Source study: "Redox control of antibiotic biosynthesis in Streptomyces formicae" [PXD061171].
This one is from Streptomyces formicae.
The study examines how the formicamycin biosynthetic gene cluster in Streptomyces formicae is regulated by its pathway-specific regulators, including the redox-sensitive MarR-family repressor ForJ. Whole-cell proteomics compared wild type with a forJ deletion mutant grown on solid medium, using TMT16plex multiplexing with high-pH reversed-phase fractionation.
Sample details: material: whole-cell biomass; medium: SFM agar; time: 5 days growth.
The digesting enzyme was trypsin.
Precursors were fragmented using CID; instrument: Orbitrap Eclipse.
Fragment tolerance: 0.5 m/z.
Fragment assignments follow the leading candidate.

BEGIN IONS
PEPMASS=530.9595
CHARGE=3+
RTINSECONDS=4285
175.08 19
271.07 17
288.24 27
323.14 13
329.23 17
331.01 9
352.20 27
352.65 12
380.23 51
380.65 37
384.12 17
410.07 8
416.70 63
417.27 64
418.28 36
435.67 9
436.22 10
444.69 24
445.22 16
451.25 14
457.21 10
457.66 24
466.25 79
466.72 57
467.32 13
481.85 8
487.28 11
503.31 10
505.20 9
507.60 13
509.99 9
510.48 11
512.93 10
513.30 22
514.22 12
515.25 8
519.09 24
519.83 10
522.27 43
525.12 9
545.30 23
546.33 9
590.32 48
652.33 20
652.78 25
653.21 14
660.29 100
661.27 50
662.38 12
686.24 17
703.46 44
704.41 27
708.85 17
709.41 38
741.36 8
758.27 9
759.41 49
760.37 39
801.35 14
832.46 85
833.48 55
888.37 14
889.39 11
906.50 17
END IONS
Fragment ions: y1 175.08, y2 288.24, y3 417.27, y4 545.30, y5 660.29, y5++ 331.01, y6 759.41, y6++ 380.23, y7 888.37, y7++ 444.69, b3 590.32, b4 703.46, b5 832.46, b5++ 416.70, b6++ 466.25, b9++ 652.33, b10++ 708.85, y6-H2O 741.36, parent-H2O+++ 525.12, y4 iso1 546.33, y5 iso1 661.27, b5 iso1 833.48
Peptide matches:
1. [+304.2071]-IDGLEVDQELR (0.99)
Mods: a TMTpro tag on the N-terminus
Elemental formula: C62[13C]7H116N16[15N]2O24
Theoretical neutral mass: 1589.8585 Da
Bonds covered: 8 of 10
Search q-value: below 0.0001
From protein: Aminopeptidase N (KY5_2765, A0A291Q8I6)
Precursor neutral mass: 1589.857 Da